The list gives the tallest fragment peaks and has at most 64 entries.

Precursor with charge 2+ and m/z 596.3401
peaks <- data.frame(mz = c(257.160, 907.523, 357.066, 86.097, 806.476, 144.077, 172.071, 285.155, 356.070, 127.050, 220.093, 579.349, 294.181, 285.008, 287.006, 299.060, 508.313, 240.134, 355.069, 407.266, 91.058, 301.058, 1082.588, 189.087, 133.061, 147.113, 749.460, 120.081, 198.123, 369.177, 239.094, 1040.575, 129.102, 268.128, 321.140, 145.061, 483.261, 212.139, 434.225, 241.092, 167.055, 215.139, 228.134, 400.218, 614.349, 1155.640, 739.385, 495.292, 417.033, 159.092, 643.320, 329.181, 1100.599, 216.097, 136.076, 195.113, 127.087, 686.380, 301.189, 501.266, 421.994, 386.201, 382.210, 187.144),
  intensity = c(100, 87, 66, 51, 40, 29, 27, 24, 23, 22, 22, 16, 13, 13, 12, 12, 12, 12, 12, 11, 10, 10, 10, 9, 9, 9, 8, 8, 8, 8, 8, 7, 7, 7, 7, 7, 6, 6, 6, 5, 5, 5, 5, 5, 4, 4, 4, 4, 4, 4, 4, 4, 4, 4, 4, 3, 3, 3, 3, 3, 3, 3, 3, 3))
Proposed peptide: [+57.0215]-NLTGGIATLFK [high]
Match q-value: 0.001; Protein match: Dihydrolipoyl dehydrogenase (lpdG, Q9I3D1); Organism: Pseudomonas aeruginosa
Interpreted peaks: imm(L/I) (86.10), imm(F) (120.08), y1-H2O (129.10), a1 (144.08), y1 (147.11), b1 (172.07), internal-LT-CO (187.14), internal-LT (215.14), internal-TGG (216.10), internal-GGI (228.13), a2 (257.16), b2-NH3 (268.13), b2 (285.16), y2 (294.18), internal-LTGG (329.18), b3-NH3 (369.18), b3 (386.20), y3 (407.27), y4 (508.31), y5 (579.35), y7 (749.46), y8 (806.48), y9 (907.52)

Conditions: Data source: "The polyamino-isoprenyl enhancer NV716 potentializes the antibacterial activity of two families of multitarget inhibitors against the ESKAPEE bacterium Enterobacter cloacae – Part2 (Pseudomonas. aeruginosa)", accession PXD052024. The biological source of the sample is Pseudomonas aeruginosa BWHPSA046. Conditions of this sample: strain: PAO1; material: total cell lysate; extract: streptavidin enrichment of desthiobiotin-clicked proteins. Digestion enzyme: trypsin. The instrument in this experiment was Q Exactive Plus. The peak lists were processed by MaxQuant, which moves fragments of known charge to their 1+ m/z.